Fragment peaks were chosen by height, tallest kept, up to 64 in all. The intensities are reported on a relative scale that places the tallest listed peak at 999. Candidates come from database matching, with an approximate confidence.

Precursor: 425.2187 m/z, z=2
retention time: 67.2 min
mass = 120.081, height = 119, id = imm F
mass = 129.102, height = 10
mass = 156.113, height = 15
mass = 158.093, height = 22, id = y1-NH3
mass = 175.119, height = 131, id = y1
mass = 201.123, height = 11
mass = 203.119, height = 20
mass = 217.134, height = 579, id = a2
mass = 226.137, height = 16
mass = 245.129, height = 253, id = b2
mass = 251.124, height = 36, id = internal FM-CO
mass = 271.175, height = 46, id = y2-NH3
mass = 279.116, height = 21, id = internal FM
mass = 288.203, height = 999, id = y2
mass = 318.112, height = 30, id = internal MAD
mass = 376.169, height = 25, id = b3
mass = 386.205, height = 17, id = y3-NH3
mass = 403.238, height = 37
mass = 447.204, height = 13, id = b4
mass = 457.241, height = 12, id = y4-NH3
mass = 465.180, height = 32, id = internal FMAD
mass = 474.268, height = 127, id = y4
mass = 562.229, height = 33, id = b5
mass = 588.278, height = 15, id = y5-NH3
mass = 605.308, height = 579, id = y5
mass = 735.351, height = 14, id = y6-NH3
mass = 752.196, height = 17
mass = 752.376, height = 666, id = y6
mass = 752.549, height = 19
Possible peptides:
#1 PFMADIR (prob. 0.99)
Mass error: +1.6 ppm; Intensity explained: 96%; Cleavages seen: 6 of 6; Protein: Filamin-A (FLNA, P21333); Order not shown by the fragments: none

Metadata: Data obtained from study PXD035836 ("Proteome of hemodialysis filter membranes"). Sample source (organism): Homo sapiens. Recorded for this sample: material: hemodialysis membrane eluate; clinical group: end stage renal disease; treatment: hemodialysis; extract: chaotropic buffer elution; time: day 5; method: Orbitrap Exploris 480 with FAIMS. The proteins underwent trypsin digestion. The peptide ions were fragmented by HCD.